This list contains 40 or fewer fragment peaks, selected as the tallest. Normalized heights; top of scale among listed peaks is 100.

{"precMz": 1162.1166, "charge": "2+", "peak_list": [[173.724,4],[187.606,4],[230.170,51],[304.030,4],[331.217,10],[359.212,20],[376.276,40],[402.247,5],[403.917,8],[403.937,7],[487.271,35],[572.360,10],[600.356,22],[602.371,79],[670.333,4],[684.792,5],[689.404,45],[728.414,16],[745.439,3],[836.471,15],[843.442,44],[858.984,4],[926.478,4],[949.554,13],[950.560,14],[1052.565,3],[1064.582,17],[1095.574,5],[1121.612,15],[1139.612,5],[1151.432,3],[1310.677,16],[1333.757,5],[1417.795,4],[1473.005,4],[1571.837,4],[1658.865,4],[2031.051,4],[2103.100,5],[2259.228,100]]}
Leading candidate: (tmt)-EQLQDM(ox)GLVDLFSPEK(tmt) (very strong)
Monoisotopic mass: 2322.2183 Da
Explained intensity: 69%
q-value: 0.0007
Precursor neutral mass: 2322.219 Da
Order not fixed by the main ion series: G7-V9, P14-E15
Peak annotations:
- 230.17: intact tag
- 331.22: a1
- 359.21: b1
- 376.28: y1
- 487.27: b2
- 572.36: a3
- 600.36: b3
- 602.37: y3
- 689.40: y4
- 728.41: b4
- 836.47: y5
- 843.44: b5
- 926.48: b6-CH4SO
- 949.55: y6
- 950.56: y6 isotope
- 1064.58: y7
- 1310.68: b10-CH4SO
- 1333.76: y10

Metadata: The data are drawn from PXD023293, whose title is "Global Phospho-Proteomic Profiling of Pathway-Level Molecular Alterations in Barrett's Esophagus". In terms of species, the sample is from Homo sapiens. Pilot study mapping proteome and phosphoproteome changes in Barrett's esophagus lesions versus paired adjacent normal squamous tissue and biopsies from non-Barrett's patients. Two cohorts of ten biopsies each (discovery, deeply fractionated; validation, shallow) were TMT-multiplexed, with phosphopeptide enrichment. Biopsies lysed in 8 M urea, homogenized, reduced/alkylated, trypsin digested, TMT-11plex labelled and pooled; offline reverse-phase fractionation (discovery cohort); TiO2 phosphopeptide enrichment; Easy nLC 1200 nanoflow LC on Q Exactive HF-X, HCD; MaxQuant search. The sample: material: esophageal biopsy; multiplexed: Barrett's esophagus, paired adjacent normal and non-Barrett's control biopsies. Protease: trypsin. MS used: Q Exactive HF-X. The peak lists were processed by MaxQuant, which moves fragments of known charge to their 1+ m/z.